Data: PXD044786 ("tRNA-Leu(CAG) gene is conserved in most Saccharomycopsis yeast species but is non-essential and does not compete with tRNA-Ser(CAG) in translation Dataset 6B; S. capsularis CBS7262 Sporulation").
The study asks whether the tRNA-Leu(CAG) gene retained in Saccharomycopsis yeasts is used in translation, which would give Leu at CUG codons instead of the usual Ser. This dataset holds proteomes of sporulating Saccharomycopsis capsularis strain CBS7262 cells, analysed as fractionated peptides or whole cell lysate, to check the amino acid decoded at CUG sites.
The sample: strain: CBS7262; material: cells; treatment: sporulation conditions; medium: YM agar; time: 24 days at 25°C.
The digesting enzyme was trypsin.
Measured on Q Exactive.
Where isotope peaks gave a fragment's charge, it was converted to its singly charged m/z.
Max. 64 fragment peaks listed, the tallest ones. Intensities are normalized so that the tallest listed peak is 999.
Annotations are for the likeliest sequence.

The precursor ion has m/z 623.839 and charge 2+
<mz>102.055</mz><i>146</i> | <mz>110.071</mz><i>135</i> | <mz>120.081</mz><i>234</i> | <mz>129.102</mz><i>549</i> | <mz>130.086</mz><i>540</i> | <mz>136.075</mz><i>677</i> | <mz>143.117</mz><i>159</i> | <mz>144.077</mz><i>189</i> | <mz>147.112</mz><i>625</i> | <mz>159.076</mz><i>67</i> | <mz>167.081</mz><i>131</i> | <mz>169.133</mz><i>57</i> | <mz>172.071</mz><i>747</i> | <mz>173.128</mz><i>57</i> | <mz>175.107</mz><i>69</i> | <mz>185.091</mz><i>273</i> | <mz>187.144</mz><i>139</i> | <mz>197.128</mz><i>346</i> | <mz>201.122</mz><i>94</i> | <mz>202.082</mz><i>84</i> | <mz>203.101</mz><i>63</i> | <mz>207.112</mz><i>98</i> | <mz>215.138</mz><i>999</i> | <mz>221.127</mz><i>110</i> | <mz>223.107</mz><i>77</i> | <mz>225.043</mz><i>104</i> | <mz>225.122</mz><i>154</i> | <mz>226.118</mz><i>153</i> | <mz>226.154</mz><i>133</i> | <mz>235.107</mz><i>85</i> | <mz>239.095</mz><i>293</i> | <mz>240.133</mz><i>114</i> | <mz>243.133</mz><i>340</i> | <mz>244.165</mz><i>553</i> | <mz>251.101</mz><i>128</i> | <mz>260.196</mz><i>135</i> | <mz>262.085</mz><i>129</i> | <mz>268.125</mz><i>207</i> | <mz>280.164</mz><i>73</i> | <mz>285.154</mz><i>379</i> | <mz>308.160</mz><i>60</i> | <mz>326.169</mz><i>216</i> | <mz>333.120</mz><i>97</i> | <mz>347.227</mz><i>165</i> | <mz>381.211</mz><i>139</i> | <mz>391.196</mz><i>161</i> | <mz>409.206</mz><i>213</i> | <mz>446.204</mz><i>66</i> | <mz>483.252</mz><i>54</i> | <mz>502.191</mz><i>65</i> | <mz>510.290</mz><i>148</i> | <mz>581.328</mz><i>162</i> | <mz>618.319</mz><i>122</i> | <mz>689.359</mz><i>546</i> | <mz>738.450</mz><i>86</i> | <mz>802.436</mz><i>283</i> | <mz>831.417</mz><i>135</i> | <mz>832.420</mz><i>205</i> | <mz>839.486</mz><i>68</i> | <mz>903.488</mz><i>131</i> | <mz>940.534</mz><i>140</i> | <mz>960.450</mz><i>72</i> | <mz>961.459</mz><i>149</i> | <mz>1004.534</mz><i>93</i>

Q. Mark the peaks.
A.
m/z 215.138: a(2)
m/z 147.112: y(1)
m/z 244.165: y(2)
m/z 129.102: y(1)-H2O
m/z 689.359: y(6)
m/z 130.086: y(1)-NH3
m/z 243.133: b(2)
m/z 802.436: y(7)
m/z 326.169: b(3)-H2O
m/z 225.122: b(2)-H2O
m/z 102.055: a(1)
m/z 940.534: y(9)-CH4SO
m/z 226.154: y(2)-H2O
m/z 903.488: y(8)
m/z 618.319: y(5)
m/z 333.120: internal-ANM[+15.9949]
m/z 1004.534: y(9)
m/z 839.486: y(8)-CH4SO
m/z 446.204: internal-LANM[+15.9949]

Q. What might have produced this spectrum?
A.
#1 ELTTLANM[+15.9949]LPK | high, 99%

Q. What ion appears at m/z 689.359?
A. Assignment for m/z 689.359: y(6), i.e. the last 6 residues (ANMLPK), charge 1+.

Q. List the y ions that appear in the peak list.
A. y1, y2, y5, y6, y7, y8 and y9.

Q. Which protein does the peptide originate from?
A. Aminopeptidase (DASC09_049120, A0AAV5QRS4, Saccharomycopsis crataegensis), residues 280 to 290.

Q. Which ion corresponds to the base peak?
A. The peak at m/z 215.138 is assigned to a(2), which represents the first 2 residues (EL), charge 1+, minus CO.